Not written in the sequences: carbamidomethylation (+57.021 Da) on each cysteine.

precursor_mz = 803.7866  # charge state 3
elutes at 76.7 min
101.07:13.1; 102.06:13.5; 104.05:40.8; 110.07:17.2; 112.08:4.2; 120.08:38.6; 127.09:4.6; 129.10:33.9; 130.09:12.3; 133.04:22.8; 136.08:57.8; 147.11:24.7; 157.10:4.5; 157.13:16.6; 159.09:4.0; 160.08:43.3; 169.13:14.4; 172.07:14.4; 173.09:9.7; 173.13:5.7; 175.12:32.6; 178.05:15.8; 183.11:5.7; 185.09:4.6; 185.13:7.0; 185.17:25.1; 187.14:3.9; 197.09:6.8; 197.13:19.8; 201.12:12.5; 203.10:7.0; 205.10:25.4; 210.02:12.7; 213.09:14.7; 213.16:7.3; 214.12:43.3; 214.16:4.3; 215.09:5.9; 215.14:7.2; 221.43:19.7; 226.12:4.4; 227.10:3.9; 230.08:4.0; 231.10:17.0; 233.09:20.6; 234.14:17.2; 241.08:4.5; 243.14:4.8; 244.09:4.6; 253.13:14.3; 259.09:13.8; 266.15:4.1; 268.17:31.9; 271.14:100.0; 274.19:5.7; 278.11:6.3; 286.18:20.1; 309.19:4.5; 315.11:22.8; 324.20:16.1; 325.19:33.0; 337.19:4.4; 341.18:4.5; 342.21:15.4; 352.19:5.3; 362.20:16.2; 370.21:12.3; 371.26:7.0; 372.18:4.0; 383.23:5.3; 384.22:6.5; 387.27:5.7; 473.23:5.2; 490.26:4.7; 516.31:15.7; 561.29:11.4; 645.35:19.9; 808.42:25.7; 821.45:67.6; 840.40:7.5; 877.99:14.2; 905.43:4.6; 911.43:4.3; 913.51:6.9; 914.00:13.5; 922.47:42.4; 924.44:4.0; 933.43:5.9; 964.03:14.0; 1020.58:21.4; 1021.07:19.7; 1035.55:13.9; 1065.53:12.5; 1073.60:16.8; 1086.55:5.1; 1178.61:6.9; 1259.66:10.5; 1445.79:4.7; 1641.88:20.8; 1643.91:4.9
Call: VNGVLTALPVSVADGRISVAQGASK
Match probability: 99%
Modifications: none; Mass error: -0.3 ppm; Bonds covered: 14 of 24; Protein: IgGFc-binding protein (FCGBP, Q9Y6R7); Position in protein: 4158-4182; Organism: Homo sapiens; Neutral mass: 2408.338 Da
Annotated peaks: y1 147.11, y2 234.14, y4 362.20, y5 490.26, y6 561.29, y11 1073.60, y13 1259.66, y17 1641.88, y17^2 821.45, y18^2 877.99, y19^2 913.51, y20^2 964.03, y21^2 1020.58, b2 214.12, b3 271.14, b4 370.21, y1-H2O 129.10, y1-NH3 130.09, y4-NH3^2 173.09, y5-NH3 473.23, b2-NH3 197.09, b3-H2O 253.13, b4-H2O 352.19, a3 243.14, a4 342.21, internal-ADG 244.09, internal-LTA-H2O 268.17, internal-LTA 286.18, internal-TALP 383.23, internal-NGVL 384.22, imm(Q) 101.07

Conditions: Sample source (organism): Homo sapiens. Conditions of this sample: material: colon tissue; method: LC-MS/MS, Q Exactive HF. Enzymatic digestion was performed using trypsin. The data were collected using HCD fragmentation.